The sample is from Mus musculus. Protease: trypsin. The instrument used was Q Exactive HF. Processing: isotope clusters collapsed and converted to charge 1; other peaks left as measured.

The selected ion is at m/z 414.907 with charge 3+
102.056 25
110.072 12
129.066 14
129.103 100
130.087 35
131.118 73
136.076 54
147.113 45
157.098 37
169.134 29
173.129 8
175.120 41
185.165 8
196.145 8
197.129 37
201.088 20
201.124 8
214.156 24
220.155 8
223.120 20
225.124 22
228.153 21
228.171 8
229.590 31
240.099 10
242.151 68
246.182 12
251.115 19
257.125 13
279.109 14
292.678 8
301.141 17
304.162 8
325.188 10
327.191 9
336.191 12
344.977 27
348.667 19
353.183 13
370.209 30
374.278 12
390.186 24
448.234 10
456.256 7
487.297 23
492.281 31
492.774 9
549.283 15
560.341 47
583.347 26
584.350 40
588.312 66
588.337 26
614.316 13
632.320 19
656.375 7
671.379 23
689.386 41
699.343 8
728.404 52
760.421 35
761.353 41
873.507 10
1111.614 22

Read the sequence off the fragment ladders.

The precursor at m/z 414.907 with charge 3+ has a neutral mass of 1241.699 Da.

The y ladder begins at 19.018 (water plus a proton) and is read from the C-terminus:
y1 147.113: +128.095 = K
y2 246.182: +99.069 = V
y3 374.278: +128.096 = K
y 560.341: +186.063 = a gap that may be W, or A + D, or E + G (this step gives no order)
y 689.386: +129.045 = E
y 760.421: +71.035 = A
y 873.507: +113.086 = L/I
From the last y ion to the intact peptide (MH+): 369.20 = an unassigned stretch

b fragments, read from the N-terminus, starting with one proton (1.007):
b2 242.151: +241.144 = a gap that may be L/I + Q (this step gives no order)
b3 370.209: +128.058 = Q

From these steps alone: (241.144 Da)QLAE(186.063 Da)KVK. Mass does not tell L from I, so L stands for either.

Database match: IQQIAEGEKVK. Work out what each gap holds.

- IQ: calculated 241.143, observed 241.144
- GE: calculated 186.064, observed 186.063
Whole peptide: calculated 1241.698 Da, measured 1241.699.

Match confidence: almost certain, 99%
Labelled peaks: 147.113 y1+; 246.182 y2+; 374.278 y3+; 560.341 y5+; 689.386 y6+; 760.421 y7+; 873.507 y8+; 242.151 b2+; 370.209 b3+; 129.103 y1-H2O+; 130.087 y1-NH3+; 228.171 y2-H2O+; 671.379 y6-H2O+; 336.191 y6-H2O++; 492.281 y9-H2O++; 492.774 y9-NH3++; 1111.614 y10-H2O+; 225.124 b2-NH3+; 353.183 b3-NH3+; 214.156 a2+; 102.056 immonium E